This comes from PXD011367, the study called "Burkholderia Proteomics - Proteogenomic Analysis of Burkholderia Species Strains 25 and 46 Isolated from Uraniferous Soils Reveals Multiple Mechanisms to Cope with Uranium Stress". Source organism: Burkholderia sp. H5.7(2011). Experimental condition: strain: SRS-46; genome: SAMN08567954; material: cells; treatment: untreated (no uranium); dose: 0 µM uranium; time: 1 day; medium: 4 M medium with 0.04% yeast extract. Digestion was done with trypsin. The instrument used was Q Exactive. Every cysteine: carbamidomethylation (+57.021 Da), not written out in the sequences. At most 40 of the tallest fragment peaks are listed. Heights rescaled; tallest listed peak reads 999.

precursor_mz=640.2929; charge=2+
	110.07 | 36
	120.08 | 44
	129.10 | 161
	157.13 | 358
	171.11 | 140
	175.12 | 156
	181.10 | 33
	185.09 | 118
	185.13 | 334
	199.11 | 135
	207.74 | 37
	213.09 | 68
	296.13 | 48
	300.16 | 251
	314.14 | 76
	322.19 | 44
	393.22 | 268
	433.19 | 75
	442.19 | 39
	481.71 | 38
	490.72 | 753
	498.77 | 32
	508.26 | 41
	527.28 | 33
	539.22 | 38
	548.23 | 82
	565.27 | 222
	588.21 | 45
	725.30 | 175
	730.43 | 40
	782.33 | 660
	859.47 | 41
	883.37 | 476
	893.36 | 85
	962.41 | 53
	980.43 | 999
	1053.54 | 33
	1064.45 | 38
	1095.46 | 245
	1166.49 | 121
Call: IADPTGCGDAFR, probability 0.99
Elemental formula: C53H82N16O19S
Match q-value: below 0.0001
Measured neutral mass: 1278.571 Da
Residues whose order the peaks leave open: none
Ion assignments: 120.08 -> imm(F) | 157.13 -> a2 | 171.11 -> int PT-28 | 175.12 -> y1 | 181.10 -> int PT-18 | 185.09 -> int DP-28 | 185.13 -> b2 | 199.11 -> int PT | 213.09 -> int DP | 296.13 -> int DPT-18 | 300.16 -> b3 | 314.14 -> int DPT | 322.19 -> y2 | 393.22 -> y3 | 433.19 -> y8-18^2 | 442.19 -> y8^2 | 481.71 -> y9-18^2 | 490.72 -> y9^2 | 508.26 -> y4 | 539.22 -> y10-18^2 | 548.23 -> y10^2 | 565.27 -> y5 | 588.21 -> int PTGCGD | 725.30 -> y6 | 782.33 -> y7 | 883.37 -> y8 | 962.41 -> y9-18 | 980.43 -> y9 | 1095.46 -> y10 | 1166.49 -> y11